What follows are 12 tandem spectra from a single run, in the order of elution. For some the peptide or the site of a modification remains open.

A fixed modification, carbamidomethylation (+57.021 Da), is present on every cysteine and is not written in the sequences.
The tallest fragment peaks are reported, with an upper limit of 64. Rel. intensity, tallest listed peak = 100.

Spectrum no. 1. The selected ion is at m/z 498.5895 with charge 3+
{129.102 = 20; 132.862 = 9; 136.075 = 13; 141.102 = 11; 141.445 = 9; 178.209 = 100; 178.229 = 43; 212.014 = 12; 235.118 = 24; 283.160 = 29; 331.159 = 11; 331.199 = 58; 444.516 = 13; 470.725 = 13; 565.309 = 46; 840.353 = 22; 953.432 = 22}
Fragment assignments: 331.199 is y3; 565.309 is y5; 283.160 is y5++; 840.353 is y7; 953.432 is y8; 129.102 is y1-H2O
Peptide call: INAK(gg)LCDPHPSK
Chance of being right: 90%
Molecular formula: C63H104N20O20S | Precursor mass error: +0.7 ppm | Matched intensity: 43% | Cleavages seen: 4 of 11 | Stretches of unproven order: I1-K4, C6-D7, P8-H9, P10-K12

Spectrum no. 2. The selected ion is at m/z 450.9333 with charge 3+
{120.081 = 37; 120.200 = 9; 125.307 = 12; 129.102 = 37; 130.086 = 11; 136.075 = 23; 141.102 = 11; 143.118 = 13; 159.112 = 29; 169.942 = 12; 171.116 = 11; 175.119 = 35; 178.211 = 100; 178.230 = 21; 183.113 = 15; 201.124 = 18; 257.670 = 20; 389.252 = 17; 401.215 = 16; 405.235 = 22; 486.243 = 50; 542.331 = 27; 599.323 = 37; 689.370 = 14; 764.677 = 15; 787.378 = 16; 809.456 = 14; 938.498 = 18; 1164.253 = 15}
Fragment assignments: 175.119 is y1; 486.243 is y4; 599.323 is y5; 809.456 is y7; 405.235 is y7++; 542.331 is b4
Peptide call: IK(gg)SVPIISHSR
Chance of being right: 90%
Molecular formula: C59H103N19O17 | Precursor mass error: +0.1 ppm | Matched intensity: 28% | Cleavages seen: 4 of 10 | Stretches of unproven order: I1-V4, P5-I6, S8-S10

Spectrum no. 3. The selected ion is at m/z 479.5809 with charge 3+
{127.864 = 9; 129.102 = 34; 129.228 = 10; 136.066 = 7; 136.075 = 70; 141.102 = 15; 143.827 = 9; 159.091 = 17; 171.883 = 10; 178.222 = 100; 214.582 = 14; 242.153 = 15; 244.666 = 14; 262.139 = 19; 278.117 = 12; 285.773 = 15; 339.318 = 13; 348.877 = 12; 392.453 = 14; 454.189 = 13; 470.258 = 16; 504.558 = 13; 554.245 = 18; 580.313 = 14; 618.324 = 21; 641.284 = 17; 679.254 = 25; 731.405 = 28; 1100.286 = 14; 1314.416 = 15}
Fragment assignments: 618.324 is y5; 731.405 is y6; 580.313 is y8++; 278.117 is b2; 129.102 is y1-H2O; 136.075 is immonium Y; 159.091 is immonium W
Peptide call: YNWK(gg)LDEARK
Chance of being right: 90%
Molecular formula: C64H97N19O19 | Precursor mass error: +0.0 ppm | Matched intensity: 32% | Cleavages seen: 3 of 9 | Stretches of unproven order: Y1-N2, W3-K4, D6-K10

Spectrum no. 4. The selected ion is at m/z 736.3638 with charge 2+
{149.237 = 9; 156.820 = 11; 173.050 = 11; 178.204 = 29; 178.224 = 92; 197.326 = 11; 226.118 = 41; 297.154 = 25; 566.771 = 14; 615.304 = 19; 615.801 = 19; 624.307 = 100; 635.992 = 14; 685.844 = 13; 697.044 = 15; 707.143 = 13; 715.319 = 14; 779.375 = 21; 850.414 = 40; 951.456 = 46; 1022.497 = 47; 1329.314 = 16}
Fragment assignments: 779.375 is y6; 850.414 is y7; 951.456 is y8; 1022.497 is y9; 624.307 is y11++; 566.771 is y10-H2O++; 615.304 is y11-H2O++; 615.801 is y11-NH3++; 226.118 is int(PQ); 297.154 is int(PQA)
Peptide call: (pyro)-QIPQATASMKDGK(gg)
Chance of being right: 50%
Alternatives: (pyro)-QIPQATASMK(gg)DGK - 40%
Too few site-determining ions to place the modification firmly.

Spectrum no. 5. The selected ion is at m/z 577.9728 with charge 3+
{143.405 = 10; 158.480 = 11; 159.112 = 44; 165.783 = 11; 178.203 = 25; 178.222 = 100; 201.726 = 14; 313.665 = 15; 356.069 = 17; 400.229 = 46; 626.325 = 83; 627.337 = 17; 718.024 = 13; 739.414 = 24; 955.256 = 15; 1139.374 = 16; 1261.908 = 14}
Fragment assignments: 400.229 is y4; 626.325 is y6; 313.665 is y6++; 739.414 is y7; 159.112 is a2
Peptide call: SVSSK(gg)VYQLPEPGAR
Chance of being right: 60%
Alternatives: none of these - 40%

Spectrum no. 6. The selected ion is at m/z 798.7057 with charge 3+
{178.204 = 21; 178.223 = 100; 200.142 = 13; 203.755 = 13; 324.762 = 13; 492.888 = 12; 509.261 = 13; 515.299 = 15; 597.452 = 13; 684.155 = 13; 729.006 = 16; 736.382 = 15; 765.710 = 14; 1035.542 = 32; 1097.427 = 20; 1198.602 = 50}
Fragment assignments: 509.261 is y5; 736.382 is y7; 1035.542 is y9; 1198.602 is y10; 1097.427 is b9
Peptide call: YPNNSMFNEVYGK(gg)NLTSSSK
Chance of being right: 90%
Molecular formula: C103H156N28O36S | Precursor mass error: -0.2 ppm | Matched intensity: 35% | Cleavages seen: 5 of 19 | Stretches of unproven order: Y1-E9, G12-K13, N14-L15, T16-K20

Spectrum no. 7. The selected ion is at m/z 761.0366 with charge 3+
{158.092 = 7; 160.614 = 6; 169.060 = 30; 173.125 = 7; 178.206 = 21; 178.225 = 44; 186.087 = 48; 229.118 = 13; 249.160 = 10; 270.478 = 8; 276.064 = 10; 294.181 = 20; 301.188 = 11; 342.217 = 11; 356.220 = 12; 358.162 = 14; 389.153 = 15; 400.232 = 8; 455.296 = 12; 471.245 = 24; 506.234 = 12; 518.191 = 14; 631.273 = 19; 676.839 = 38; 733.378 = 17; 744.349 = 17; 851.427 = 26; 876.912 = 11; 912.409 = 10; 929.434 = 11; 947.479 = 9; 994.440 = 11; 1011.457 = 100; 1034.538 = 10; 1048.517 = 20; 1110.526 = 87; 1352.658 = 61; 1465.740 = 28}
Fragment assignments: 294.181 is y2; 851.427 is y7; 1011.457 is y8; 506.234 is y8++; 1110.526 is y9; 1352.658 is y10; 676.839 is y10++; 1465.740 is y11; 733.378 is y11++; 1048.517 is y16++; 186.087 is b2; 929.434 is b8; 994.440 is y8-NH3; 169.060 is b2-NH3; 912.409 is b8-NH3; 158.092 is a2; 229.118 is int(DL); 276.064 is int(CD); 342.217 is int(K(gg)V); 356.220 is int(LEL); 358.162 is int(DLE); 455.296 is int(IK(gg)V); 471.245 is int(DLEL); 518.191 is int(CDLE)
Peptide call: GQCDLELIK(gg)VCNENSLFK
Chance of being right: 90%
Molecular formula: C96H157N27O33S2 | Precursor mass error: +0.1 ppm | Matched intensity: 76% | Cleavages seen: 7 of 17 | Stretches of unproven order: G1-Q2, C3-L7, N12-L16, F17-K18

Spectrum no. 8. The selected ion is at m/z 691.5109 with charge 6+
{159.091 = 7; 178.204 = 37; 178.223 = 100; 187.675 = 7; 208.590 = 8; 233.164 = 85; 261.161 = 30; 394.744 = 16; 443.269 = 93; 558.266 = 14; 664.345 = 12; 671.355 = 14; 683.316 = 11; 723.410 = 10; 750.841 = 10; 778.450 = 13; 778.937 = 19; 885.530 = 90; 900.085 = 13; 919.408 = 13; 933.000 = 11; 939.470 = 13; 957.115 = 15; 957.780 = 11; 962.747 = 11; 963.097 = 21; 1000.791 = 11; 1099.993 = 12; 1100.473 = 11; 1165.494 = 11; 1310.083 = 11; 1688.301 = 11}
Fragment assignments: 394.744 is y7++; 885.530 is y8; 443.269 is y8++; 778.450 is y14++; 261.161 is b2; 1165.494 is b19-NH3++; 233.164 is a2; 558.266 is int(WK(gg)E); 671.355 is int(WK(gg)EL); 159.091 is immonium W
Peptide call: FIMGDSSVQDQWK(gg)ELSHEDLEPPPEHIPPPPRPPK
Chance of being right: 60%
Alternatives: none of these - 40%

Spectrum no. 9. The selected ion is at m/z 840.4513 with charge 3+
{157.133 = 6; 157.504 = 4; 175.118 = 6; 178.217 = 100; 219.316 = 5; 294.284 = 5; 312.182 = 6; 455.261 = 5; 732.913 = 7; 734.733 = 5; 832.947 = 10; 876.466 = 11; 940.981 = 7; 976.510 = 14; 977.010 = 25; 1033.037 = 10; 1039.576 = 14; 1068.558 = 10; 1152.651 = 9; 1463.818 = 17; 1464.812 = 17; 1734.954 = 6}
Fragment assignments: 175.118 is y1; 312.182 is y2; 1039.576 is y7; 1152.651 is y8; 1463.818 is y11; 832.947 is y14++; 876.466 is y15++; 940.981 is y16++; 976.510 is y17++; 1033.037 is y18++; 1068.558 is y19++; 455.261 is b5; 157.133 is a2; 977.010 is y17++ 13C; 1464.812 is y11 13C
Peptide call: ALQAALAESGGSPDVLQMLK(gg)IHR
Chance of being right: 99%
Molecular formula: C108H183N33O34S | Precursor mass error: -0.2 ppm | Matched intensity: 56% | Cleavages seen: 11 of 22 | Stretches of unproven order: A1-A4, G10-S12, P13-V15, Q17-I21

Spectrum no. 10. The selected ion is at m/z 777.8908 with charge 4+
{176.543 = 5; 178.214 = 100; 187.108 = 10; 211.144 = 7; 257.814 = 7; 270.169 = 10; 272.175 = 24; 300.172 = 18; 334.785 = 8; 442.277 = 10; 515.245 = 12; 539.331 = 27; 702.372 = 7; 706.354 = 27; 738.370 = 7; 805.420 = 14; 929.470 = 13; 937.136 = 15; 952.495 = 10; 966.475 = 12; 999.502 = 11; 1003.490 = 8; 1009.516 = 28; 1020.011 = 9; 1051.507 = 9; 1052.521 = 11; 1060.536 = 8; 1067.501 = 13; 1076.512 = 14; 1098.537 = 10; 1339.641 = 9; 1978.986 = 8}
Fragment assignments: 706.354 is y6; 805.420 is y7; 952.495 is y8; 1009.516 is y9; 1098.537 is y18++; 937.136 is y23+++; 300.172 is b2; 929.470 is b15++; 272.175 is a2
Peptide call: LWFTLDHPPKDWAYSK(gg)GFVTADMIR
Chance of being right: 65%
Alternatives: LWFTLDHPPK(gg)DWAYSKGFVTADMIR - 25%
Too few site-determining ions to place the modification firmly.

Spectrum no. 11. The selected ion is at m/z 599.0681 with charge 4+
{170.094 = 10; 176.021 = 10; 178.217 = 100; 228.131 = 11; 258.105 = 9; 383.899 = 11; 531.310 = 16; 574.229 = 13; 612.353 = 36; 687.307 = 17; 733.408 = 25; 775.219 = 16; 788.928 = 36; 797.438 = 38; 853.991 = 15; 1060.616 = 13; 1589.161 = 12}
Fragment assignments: 1060.616 is y8; 612.353 is y9++; 733.408 is y11++; 797.438 is y12++; 853.991 is y13++; 574.229 is b5; 687.307 is b6; 788.928 is y12-NH3++
Peptide call: NMAEQIIQEIYSQIQSK(gg)KK
Chance of being right: 45%
Alternatives: NMAEQIIQEIYSQIQSKK(gg)K - 40%; none of these - 15%
Too few site-determining ions to place the modification firmly.

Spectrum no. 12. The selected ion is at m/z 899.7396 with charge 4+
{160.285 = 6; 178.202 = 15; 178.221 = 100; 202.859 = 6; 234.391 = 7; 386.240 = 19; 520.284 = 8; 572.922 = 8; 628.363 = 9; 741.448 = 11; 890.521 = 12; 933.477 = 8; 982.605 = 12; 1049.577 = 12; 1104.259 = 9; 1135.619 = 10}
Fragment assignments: 386.240 is y4; 628.363 is y6; 741.448 is y7; 982.605 is y10; 890.521 is b8; 1135.619 is b11
Peptide call: AVIEHNLLSASK(gg)LYNNITFEELGALLEIPAAK
Chance of being right: 60%
Alternatives: none of these - 40%

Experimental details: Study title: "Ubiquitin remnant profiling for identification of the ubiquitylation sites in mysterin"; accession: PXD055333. The sample was obtained from Homo sapiens. HEK293T lysates trypsin-digested; K-ε-GG ubiquitin remnant peptides enriched (PTMScan kit); EASY-nLC 1200 C18 120-min gradient; Orbitrap Fusion Lumos DDA, HCD 30%. Sample conditions: strain: HEK293T; material: cells; genotype: mysterin RING finger mutant (H4014N) overexpression; extract: K-ε-GG ubiquitin remnant peptide enrichment. Enzyme used for proteolysis: trypsin. Acquisition: HCD on Orbitrap Fusion Lumos.